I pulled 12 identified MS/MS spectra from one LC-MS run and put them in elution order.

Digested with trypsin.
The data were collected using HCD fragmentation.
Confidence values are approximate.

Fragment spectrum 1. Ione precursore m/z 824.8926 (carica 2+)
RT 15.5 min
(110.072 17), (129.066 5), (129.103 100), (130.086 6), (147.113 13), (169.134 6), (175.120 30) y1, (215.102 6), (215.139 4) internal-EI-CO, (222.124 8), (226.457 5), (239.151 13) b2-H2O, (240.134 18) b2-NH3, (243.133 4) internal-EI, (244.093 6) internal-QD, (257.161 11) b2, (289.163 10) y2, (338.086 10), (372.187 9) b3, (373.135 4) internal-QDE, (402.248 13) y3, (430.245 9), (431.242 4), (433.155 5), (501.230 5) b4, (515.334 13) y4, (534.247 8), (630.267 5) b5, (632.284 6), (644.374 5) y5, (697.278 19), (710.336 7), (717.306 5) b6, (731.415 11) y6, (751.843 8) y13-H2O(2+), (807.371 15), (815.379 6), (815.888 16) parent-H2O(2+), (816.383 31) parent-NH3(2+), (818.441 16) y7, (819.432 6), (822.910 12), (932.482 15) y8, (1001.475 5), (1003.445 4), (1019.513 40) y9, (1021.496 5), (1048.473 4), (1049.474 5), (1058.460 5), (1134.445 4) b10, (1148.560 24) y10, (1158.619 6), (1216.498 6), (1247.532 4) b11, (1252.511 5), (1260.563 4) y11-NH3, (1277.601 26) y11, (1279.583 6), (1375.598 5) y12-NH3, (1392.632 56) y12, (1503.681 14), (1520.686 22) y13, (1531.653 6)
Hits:
* KQDEESNSSEILNR, probability 0.99
Cleavages seen: 13 of 13
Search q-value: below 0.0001
Neutral mass: 1647.771 Da
Residues the ladder does not order: none

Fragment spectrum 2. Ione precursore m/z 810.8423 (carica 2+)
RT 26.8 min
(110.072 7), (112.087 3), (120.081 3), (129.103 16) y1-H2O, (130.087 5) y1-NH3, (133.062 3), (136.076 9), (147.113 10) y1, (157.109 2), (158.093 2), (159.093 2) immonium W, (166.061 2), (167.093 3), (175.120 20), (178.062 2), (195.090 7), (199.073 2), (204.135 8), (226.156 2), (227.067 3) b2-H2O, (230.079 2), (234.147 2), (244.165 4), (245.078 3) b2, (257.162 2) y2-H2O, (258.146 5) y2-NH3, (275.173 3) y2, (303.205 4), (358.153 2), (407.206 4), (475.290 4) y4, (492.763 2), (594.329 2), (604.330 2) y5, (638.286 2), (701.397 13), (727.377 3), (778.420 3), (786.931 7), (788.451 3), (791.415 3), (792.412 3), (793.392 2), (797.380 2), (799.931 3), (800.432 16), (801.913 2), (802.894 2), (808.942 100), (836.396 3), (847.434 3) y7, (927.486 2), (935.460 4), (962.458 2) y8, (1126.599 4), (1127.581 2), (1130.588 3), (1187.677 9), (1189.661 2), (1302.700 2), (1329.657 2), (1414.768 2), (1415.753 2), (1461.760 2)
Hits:
* EDEGNNDGWETVQK, probability 0.90
Cleavages seen: 7 of 13
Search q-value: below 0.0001
Neutral mass: 1619.670 Da
Residues the ladder does not order: E1-D2, E3-N6, G8-W9, T11-V12

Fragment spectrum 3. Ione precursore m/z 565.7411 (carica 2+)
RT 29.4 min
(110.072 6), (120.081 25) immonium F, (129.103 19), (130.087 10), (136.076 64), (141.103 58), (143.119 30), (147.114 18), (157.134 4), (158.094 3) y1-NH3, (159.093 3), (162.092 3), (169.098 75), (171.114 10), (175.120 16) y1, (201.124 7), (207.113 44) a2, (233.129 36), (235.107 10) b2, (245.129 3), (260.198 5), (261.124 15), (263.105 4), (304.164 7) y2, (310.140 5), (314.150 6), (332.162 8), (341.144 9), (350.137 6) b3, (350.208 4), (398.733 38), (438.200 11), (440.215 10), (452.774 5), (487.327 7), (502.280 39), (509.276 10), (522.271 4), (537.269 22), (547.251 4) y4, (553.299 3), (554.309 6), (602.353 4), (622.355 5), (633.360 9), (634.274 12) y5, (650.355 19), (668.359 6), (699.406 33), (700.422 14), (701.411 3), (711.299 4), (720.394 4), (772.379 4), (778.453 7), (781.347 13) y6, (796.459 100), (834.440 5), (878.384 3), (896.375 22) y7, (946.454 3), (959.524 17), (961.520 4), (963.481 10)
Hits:
* SFDFSNEER, probability 0.99
Cleavages seen: 6 of 8
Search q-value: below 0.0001
Neutral mass: 1129.468 Da
Residues the ladder does not order: S1-F2, N6-E7
Probable second peptide in the scan: APYPPDQVIK (2+, m/z 564.31): y1 at 147.114, b2 at 169.098, y2 at 260.198, b3 at 332.162, y4 at 487.327, y5 at 602.353, y6 at 699.406, y7 at 796.459, y8 at 959.524

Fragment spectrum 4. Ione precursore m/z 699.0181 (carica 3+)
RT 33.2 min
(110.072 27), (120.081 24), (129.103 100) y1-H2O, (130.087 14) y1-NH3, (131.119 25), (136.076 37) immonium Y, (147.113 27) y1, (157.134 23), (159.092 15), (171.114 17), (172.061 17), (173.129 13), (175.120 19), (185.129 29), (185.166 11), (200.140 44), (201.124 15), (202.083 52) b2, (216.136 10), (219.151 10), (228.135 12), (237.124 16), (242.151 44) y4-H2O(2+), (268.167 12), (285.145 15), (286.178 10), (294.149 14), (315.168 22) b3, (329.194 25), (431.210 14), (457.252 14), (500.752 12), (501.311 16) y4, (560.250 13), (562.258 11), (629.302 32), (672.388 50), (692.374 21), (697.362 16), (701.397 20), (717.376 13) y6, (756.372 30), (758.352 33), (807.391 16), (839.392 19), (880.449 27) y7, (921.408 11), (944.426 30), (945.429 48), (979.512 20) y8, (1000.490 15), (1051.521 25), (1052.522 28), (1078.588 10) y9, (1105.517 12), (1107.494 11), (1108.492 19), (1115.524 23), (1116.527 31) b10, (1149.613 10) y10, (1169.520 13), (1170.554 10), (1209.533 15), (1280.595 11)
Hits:
* SNLLEM[+15.9949]NQAVVYSEPEKK, probability 0.99
Cleavages seen: 9 of 17
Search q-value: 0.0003
Neutral mass: 2094.032 Da
Residues the ladder does not order: S1-N2, L4-Q8, S13-E14, P15-K17

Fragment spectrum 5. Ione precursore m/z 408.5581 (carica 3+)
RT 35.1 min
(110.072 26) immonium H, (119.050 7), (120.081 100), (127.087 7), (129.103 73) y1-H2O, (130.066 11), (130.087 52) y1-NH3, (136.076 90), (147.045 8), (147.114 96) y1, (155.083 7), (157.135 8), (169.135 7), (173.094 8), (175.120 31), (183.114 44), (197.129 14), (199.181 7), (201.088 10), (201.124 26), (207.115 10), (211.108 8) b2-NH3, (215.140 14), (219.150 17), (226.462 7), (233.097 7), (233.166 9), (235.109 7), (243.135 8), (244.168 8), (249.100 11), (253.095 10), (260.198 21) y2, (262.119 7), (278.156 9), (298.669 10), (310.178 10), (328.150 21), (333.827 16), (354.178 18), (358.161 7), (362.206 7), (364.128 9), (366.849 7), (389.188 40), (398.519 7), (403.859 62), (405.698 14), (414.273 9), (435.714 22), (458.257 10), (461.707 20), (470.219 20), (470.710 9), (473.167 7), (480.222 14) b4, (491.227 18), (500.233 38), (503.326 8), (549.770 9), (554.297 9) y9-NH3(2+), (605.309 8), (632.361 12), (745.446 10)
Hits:
* VQHDLEELLK, probability 0.90
Cleavages seen: 3 of 9
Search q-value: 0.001
Neutral mass: 1222.652 Da
Residues the ladder does not order: V1-D4, L5-L8

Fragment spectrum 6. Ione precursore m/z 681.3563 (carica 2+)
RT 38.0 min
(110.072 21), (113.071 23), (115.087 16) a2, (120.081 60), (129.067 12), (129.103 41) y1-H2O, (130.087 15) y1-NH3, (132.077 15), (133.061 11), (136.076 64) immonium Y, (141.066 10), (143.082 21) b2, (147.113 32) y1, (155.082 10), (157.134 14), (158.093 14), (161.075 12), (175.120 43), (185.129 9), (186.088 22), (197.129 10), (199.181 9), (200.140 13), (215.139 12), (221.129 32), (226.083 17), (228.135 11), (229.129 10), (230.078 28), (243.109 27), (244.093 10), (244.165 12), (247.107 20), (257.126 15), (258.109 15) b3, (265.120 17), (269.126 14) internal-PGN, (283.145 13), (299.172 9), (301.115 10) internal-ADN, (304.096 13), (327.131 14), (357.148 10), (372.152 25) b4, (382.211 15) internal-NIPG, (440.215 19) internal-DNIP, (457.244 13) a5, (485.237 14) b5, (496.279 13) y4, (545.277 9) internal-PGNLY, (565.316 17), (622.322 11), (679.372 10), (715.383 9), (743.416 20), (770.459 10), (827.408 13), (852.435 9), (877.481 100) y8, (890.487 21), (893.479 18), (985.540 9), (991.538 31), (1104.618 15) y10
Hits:
* AADNIPGNLYSVK, probability 0.99
Cleavages seen: 6 of 12
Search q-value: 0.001
Neutral mass: 1360.698 Da
Residues the ladder does not order: P6-L9, Y10-V12

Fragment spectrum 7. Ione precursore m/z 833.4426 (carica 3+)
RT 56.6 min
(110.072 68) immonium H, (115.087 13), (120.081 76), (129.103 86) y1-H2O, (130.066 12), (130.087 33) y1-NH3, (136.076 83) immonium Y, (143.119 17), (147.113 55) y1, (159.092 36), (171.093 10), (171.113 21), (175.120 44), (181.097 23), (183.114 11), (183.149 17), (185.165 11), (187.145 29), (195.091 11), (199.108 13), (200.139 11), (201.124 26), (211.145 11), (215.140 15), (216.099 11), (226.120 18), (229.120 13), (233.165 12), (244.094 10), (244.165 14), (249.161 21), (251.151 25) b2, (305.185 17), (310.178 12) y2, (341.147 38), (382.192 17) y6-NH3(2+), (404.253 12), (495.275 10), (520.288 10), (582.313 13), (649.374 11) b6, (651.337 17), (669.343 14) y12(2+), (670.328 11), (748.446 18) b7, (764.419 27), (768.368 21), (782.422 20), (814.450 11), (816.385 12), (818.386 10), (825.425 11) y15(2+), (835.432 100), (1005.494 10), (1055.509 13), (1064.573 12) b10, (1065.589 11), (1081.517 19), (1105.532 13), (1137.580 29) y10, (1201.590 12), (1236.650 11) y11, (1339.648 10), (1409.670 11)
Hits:
* LHLGEVVTTNPTVGSNVEELVYK, probability 0.90
Cleavages seen: 10 of 22
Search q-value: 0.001
Neutral mass: 2497.306 Da
Residues the ladder does not order: L1-H2, L3-V6, T9-N10, G14-V21

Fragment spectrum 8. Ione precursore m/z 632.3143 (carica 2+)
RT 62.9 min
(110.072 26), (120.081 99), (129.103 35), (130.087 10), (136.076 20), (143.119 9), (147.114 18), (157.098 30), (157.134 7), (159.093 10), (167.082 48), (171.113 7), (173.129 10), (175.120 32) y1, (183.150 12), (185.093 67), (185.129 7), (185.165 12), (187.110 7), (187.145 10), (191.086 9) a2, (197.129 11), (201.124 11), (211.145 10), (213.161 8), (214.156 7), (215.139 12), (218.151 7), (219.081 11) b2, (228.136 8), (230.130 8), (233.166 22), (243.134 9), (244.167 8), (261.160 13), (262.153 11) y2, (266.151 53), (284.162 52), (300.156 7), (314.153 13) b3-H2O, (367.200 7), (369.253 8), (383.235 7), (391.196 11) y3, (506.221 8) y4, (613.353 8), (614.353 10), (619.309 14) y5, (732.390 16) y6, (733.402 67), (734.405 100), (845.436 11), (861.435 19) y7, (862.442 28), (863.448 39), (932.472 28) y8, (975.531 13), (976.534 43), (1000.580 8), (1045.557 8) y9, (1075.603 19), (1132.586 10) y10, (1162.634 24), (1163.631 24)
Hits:
* MSLAELLDESR, probability 0.90
Cleavages seen: 10 of 10
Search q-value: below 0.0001
Neutral mass: 1262.614 Da
Residues the ladder does not order: none

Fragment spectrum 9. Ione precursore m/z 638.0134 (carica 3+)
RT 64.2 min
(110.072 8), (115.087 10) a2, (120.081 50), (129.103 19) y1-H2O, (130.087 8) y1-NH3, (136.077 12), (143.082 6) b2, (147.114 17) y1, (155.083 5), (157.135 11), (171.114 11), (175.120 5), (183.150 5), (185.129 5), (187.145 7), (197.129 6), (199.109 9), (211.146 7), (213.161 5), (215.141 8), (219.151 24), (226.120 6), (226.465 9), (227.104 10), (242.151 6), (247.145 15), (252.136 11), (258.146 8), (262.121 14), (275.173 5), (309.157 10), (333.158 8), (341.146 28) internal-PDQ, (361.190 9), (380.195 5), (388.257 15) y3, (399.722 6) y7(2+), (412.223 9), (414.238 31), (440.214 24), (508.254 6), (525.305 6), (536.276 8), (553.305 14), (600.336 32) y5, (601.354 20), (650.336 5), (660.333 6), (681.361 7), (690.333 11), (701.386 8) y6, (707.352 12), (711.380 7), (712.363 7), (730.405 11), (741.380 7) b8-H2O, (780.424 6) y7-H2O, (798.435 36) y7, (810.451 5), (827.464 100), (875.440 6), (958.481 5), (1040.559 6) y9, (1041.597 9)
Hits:
* AALSTTDVIELPTPDQLK, probability 0.90
Cleavages seen: 7 of 17
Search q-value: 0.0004
Neutral mass: 1911.018 Da
Residues the ladder does not order: L3-I9, E10-L11, P14-D15, Q16-L17

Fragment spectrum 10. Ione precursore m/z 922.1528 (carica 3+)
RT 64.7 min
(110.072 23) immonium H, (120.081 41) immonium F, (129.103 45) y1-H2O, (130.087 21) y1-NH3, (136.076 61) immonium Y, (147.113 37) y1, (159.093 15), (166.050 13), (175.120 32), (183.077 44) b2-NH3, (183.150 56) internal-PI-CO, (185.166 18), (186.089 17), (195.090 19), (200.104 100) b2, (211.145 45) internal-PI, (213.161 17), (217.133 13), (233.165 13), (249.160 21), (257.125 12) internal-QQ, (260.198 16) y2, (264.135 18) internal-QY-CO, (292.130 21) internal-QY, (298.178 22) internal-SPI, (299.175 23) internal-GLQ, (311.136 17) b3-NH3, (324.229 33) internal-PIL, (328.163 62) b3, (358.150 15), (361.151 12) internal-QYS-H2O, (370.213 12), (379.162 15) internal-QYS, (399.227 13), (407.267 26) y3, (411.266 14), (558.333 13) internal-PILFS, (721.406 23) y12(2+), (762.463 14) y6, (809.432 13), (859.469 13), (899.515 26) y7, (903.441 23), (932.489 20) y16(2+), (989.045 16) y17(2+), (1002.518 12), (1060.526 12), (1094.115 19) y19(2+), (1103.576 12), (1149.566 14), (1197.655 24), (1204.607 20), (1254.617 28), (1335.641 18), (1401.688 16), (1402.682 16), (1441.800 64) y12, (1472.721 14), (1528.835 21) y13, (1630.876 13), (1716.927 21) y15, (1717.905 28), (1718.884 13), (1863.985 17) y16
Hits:
* AQQYSPILFSTSPFGLQHQQVFLK, probability 0.99
Cleavages seen: 13 of 23
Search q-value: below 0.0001
Neutral mass: 2763.437 Da
Residues the ladder does not order: A1-Q2, Y4-S5, P6-I7, S10-T11, P13-Q17, Q19-V21

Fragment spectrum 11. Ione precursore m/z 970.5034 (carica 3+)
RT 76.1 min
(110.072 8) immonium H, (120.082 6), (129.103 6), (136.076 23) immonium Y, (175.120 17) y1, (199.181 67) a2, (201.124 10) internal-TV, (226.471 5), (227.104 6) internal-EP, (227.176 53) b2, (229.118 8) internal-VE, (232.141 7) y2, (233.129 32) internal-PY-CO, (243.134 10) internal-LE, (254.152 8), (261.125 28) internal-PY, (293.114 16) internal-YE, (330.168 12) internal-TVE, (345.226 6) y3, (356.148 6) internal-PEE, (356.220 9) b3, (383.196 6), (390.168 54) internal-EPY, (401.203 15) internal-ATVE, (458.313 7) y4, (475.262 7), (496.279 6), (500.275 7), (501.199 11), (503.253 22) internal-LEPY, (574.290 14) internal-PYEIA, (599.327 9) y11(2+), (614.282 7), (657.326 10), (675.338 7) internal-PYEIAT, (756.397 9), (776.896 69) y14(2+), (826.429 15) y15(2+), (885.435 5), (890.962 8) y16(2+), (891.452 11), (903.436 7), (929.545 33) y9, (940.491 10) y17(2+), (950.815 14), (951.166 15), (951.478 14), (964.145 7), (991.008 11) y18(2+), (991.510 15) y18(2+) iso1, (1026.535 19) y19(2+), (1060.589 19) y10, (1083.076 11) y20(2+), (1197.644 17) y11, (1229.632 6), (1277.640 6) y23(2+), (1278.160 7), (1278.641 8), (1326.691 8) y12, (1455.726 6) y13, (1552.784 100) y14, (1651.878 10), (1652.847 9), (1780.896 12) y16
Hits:
* LLEPYEIATVEVPEEHMGSVVELLGR, probability 0.99
Cleavages seen: 18 of 25
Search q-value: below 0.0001
Neutral mass: 2908.488 Da
Residues the ladder does not order: P4-E6, G18-E22

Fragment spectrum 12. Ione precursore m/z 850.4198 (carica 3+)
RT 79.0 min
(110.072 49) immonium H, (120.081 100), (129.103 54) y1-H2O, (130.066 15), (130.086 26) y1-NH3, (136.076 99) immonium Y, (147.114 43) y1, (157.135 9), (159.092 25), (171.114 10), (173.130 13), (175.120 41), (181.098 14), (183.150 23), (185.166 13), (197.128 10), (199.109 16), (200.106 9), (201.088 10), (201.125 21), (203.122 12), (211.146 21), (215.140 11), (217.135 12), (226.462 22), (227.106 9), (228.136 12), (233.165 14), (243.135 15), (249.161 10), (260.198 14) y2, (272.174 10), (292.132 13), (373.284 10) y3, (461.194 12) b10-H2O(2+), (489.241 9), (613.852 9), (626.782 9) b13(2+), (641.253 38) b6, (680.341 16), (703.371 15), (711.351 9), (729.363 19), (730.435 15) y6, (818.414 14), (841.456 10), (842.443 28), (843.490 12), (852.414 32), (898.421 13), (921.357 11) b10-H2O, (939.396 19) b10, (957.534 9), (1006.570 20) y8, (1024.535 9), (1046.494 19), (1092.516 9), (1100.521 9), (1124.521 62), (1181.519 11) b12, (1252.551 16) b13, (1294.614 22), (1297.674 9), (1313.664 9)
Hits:
* HGPSMMPGGSLEAYQYIEDILLK, probability 0.90
Cleavages seen: 9 of 22
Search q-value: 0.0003
Neutral mass: 2548.238 Da
Residues the ladder does not order: H1-M6, P7-S10, L11-E12, Y14-Q15, Y16-I17, E18-I20